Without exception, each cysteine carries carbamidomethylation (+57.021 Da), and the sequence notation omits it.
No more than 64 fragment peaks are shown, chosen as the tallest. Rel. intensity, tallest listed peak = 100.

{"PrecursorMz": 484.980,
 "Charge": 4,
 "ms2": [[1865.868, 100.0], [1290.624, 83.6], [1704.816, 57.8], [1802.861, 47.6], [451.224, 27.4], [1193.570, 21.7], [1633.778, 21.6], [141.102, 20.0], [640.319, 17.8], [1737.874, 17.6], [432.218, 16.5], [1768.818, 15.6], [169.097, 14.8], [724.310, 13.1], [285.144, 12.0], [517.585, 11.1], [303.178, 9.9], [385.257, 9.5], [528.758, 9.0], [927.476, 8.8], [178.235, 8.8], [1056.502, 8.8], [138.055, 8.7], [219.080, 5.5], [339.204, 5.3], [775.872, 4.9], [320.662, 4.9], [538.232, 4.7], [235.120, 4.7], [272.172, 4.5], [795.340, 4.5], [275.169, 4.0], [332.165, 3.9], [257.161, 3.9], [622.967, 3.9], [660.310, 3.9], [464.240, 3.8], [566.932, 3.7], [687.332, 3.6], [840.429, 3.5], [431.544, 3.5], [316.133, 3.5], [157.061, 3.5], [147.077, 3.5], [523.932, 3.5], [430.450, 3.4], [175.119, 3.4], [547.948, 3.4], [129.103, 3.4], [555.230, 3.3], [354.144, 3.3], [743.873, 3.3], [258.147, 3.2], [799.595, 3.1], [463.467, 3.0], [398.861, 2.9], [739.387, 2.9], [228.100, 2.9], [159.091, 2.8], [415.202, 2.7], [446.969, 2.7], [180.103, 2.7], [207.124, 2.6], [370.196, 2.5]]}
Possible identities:
* APAM[+15.9949]LM[+15.9949]PHESTVAHEQR [0.99]
PTMs: oxidation on M4 and oxidation on M6
Formula: C80H129N25O27S2
Calculated monoisotopic mass: 1935.8931 Da
Matched intensity: 68%
Precursor neutral mass: 1935.891 Da
What each peak is: a2 at 141.102, b2 at 169.097, y1 at 175.119, int PH-CO at 207.124, int AM[+15.9949] at 219.080, int PH at 235.120, y4^2 at 285.144, y2 at 303.178, int PAM[+15.9949] at 316.133, y5^2 at 320.662, int AM[+15.9949]L at 332.165, int HES at 354.144, y6^2 at 370.196, y3 at 432.218, y8^2 at 464.240, y13^3 at 517.585, y9^2 at 528.758, y5 at 640.319, y6 at 739.387, y13-CH4SO^2 at 743.873, y13^2 at 775.872, y7 at 840.429, y8 at 927.476, y9 at 1056.502, y10 at 1193.570, y11 at 1290.624, y14-CH4SO at 1633.778, y15-CH4SO at 1704.816, y15 at 1768.818, y16 at 1865.868

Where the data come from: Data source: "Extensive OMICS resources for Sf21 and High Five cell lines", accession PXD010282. Species in the dataset: Spodoptera frugiperda and Trichoplusia ni. The sample: strain: High Five; material: cells; extract: tryptic peptides, high pH reversed-phase prefractionated; method: MaxQuant Andromeda peak list, HCD FTMS. Proteolysis was carried out with trypsin. Peaks come from MaxQuant's processed lists, in which most multiply charged fragments are given as 1+.